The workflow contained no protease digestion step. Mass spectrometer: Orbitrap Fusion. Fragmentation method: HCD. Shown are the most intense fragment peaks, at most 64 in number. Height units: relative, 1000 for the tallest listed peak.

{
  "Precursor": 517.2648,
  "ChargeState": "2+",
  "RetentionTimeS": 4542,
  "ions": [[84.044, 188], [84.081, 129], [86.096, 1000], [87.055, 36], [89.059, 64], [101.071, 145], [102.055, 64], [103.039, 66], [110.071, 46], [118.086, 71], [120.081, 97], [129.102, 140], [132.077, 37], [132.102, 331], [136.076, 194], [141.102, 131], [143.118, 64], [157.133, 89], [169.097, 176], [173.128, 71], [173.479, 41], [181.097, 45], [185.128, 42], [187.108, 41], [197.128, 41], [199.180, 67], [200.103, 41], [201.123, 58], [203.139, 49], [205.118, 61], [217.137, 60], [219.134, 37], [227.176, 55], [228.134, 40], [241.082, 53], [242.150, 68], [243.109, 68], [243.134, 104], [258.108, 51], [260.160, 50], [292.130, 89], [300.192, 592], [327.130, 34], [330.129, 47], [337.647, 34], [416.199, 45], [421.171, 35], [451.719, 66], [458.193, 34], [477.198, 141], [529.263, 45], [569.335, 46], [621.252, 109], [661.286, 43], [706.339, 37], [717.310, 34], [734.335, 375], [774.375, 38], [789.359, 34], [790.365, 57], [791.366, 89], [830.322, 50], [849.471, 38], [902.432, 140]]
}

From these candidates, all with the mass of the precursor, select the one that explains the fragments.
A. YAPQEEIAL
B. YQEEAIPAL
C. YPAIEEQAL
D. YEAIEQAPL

Best fit: B
Series b and y, matched ions: 3 for A, 8 for B, 3 for C and 4 for D.

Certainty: 99%
Peak annotations: y1 +L at 132.10 | y2 +A at 203.14 | y3 +P at 300.19 | b2 +YQ at 292.13 | b3 +E at 421.17 | b5 +EA at 621.25 | b6 +I at 734.34 | b8 +PA at 902.43 | y2-18 at 185.13 | b6-17 at 717.31 | a6 at 706.34 | internal PA-28 at 141.10 | internal PA at 169.10 | internal QE at 258.11 | internal EEA at 330.13 | immonium E-18 at 84.04 | immonium L/I at 86.10 | immonium Q at 101.07 | immonium E at 102.06 | immonium Y at 136.08